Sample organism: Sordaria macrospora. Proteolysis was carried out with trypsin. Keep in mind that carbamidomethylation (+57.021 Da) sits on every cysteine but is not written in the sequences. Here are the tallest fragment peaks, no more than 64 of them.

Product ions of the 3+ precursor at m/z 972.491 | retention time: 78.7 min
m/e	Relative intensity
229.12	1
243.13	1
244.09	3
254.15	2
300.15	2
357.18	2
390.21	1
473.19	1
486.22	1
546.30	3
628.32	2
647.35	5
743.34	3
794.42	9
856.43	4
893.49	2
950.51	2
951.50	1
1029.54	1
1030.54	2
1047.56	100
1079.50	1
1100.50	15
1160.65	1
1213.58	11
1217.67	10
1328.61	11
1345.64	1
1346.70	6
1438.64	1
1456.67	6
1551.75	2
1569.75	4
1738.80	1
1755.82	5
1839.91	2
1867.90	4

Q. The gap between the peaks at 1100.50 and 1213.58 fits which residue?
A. Observed 113.08, residue mass 113.08, matched to leucine or isoleucine (L/I).

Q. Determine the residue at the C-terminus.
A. That is arginine (R).

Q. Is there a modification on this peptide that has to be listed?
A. No reportable modification.

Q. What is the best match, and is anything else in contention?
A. RTQNQDLDEIDQLEGIPGVFTGVTNR
Confidence: 99%
Not ruled out: none found

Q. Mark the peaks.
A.
m/z 229.12: internal-DL
m/z 243.13: internal-EI
m/z 244.09: internal-QD
m/z 254.15: internal-PGV
m/z 300.15: internal-LEG
m/z 357.18: internal-QDL
m/z 390.21: y3
m/z 473.19: internal-DLDE
m/z 486.22: internal-EIDQ
m/z 546.30: y5
m/z 628.32: b5
m/z 647.35: y6
m/z 743.34: b6
m/z 794.42: y7
m/z 856.43: b7
m/z 893.49: y8
m/z 950.51: y9
m/z 1029.54: y10-H2O
m/z 1047.56: y10
m/z 1100.50: b9
m/z 1160.65: y11
m/z 1213.58: b10
m/z 1217.67: y12
m/z 1328.61: b11
m/z 1346.70: y13
m/z 1456.67: b12
m/z 1551.75: b13-H2O
m/z 1569.75: b13
m/z 1738.80: b15-NH3
m/z 1755.82: b15

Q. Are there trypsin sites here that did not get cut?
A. 1; cleavage was missed after R1.

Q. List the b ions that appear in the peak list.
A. b5, b6, b7, b9, b10, b11, b12, b13 and b15.

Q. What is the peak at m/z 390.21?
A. m/z 390.21: y3, the last 3 residues (TNR), charge 1+.